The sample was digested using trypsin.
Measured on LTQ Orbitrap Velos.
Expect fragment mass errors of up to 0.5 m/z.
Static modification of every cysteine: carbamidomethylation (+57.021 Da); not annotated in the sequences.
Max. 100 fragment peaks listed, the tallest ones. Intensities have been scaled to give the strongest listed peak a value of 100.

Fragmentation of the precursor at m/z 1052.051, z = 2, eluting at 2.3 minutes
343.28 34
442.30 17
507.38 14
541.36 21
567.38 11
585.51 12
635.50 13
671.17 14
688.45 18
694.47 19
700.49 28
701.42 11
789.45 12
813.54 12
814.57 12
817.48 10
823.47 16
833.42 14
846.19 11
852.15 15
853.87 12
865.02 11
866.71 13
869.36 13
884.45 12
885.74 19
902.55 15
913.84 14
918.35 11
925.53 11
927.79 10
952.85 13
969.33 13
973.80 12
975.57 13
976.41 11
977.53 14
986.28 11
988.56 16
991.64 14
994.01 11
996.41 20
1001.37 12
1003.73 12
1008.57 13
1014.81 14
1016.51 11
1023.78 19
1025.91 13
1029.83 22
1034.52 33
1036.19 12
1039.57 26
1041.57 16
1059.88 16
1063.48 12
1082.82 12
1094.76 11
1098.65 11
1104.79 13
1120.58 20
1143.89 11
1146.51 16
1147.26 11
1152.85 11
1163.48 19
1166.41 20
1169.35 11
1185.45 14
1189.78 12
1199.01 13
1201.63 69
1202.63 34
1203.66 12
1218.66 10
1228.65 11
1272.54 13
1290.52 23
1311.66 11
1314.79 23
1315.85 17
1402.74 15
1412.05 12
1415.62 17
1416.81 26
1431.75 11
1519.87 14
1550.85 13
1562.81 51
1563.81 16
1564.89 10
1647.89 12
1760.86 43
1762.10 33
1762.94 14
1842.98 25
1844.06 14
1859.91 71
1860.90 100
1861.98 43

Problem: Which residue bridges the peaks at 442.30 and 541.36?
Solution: The spacing comes out at 99.06. That corresponds to valine (V), residue mass 99.07.

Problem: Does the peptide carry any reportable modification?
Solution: The answer is no.

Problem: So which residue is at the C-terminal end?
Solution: Lysine (K).

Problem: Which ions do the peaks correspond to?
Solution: y5 585.51, y6 +D 700.49, y7 +L 813.54, y9 +DL 1041.57, y10 +C 1201.63, y11 +I 1314.79, y12 +T 1415.62, y13 +F 1562.81, b4 442.30, b5 +V 541.36, b6 +F 688.45, b7 +T 789.45, b8 +I 902.55, b11 +CDL 1290.52, b14 +LDE 1647.89, b16 +IV 1859.91, y5-18 567.38, b8-18 884.45, b16-17 1842.98, y3 or b3 343.28, y15 or b15 1760.86, y6 iso1 701.42, y10 iso1 1202.63, y11 iso1 1315.85, y13 iso1 1563.81, b16-17 iso1 1844.06, b16 iso1 1860.90

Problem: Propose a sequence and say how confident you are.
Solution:
- NLDVVFTICDLLDEIVPK - 99%

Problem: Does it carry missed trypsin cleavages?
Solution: Zero.

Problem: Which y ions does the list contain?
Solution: y5, y6, y7, y9, y10, y11, y12 and y13.

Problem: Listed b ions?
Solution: b4, b5, b6, b7, b8, b11, b14 and b16.

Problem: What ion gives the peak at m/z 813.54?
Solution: For m/z 813.54, the assignment is y7: the last 7 residues (LDEIVPK), charge 1+.